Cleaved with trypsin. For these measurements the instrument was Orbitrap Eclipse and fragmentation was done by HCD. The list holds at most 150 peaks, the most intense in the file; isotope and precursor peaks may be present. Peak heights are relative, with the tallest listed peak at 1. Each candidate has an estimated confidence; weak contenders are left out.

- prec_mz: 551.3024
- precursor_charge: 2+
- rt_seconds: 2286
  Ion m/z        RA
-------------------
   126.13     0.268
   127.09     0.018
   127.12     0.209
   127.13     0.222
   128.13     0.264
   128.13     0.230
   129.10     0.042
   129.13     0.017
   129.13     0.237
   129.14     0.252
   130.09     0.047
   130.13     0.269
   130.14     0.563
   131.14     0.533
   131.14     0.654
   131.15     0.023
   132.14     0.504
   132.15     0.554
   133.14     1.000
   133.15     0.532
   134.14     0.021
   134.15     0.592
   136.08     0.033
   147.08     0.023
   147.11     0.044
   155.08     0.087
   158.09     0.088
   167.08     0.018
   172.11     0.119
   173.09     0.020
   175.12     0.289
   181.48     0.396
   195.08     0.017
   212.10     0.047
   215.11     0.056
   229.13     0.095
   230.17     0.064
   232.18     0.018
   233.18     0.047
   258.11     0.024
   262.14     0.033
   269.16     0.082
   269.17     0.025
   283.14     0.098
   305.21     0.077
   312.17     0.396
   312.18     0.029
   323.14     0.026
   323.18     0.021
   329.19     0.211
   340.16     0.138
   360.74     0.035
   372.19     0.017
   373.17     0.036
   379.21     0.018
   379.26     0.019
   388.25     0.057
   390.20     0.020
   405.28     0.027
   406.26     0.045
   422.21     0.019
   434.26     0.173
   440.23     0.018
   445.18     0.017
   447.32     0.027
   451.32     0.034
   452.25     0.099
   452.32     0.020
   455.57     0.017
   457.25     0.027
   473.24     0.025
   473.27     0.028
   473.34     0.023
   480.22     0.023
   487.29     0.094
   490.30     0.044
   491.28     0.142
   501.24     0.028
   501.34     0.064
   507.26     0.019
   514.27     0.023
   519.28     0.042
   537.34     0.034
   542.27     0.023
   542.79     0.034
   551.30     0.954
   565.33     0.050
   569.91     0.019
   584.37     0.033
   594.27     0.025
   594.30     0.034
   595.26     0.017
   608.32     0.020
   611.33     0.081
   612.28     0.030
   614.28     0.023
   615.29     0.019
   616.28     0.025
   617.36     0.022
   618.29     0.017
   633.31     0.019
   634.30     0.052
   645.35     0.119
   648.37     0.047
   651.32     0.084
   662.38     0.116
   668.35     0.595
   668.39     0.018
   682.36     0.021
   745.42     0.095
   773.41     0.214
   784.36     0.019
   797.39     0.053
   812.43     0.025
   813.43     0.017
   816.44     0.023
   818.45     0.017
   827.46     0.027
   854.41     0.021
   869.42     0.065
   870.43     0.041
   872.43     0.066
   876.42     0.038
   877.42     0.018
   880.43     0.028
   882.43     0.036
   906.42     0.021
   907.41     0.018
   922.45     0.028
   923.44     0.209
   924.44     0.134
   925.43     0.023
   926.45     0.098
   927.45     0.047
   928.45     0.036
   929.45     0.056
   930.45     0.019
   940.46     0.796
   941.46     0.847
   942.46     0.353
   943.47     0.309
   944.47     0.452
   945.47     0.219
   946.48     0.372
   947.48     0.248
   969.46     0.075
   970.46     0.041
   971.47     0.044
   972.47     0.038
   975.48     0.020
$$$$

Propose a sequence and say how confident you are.
[+304.2071]-EGPGQPGR [0.99]

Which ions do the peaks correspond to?
175.12 is y1 | 329.19 is y3 | 457.25 is y4 | 229.13 is y4(2+) | 514.27 is y5 | 611.33 is y6 | 668.35 is y7 | 434.26 is b1 | 491.28 is b2 | 645.35 is b4 | 773.41 is b5 | 158.09 is y1-NH3 | 215.11 is y2-NH3 | 312.17 is y3-NH3 | 440.23 is y4-NH3 | 594.30 is y6-NH3 | 651.32 is y7-NH3 | 473.27 is b2-H2O | 406.26 is a1 | 617.36 is a4 | 745.42 is a5 | 542.79 is parent-NH3(2+) | 551.30 is parent(2+) | 212.10 is internal GPG | 283.14 is internal PGQ | 340.16 is internal GPGQ | 305.21 is cleaved tag | 126.13 is reporter ion | 127.12 is reporter ion | 127.13 is reporter ion | 128.13 is reporter ion | 128.13 is reporter ion | 129.13 is reporter ion | 129.13 is reporter ion | 129.14 is reporter ion | 130.13 is reporter ion | 130.14 is reporter ion | 131.14 is reporter ion | 131.14 is reporter ion | 131.15 is reporter ion | 132.14 is reporter ion | 132.15 is reporter ion | 133.14 is reporter ion | 133.15 is reporter ion | 134.14 is reporter ion | 134.15 is reporter ion

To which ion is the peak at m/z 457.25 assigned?
The signal at m/z 457.25 corresponds to y4, namely the last 4 residues (QPGR), charge 1+.

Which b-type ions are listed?
b1, b2, b4 and b5.

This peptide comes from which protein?
PHD and RING finger domain-containing protein 1 (Phrf1, A6H619, Mus musculus), residues 719 to 726.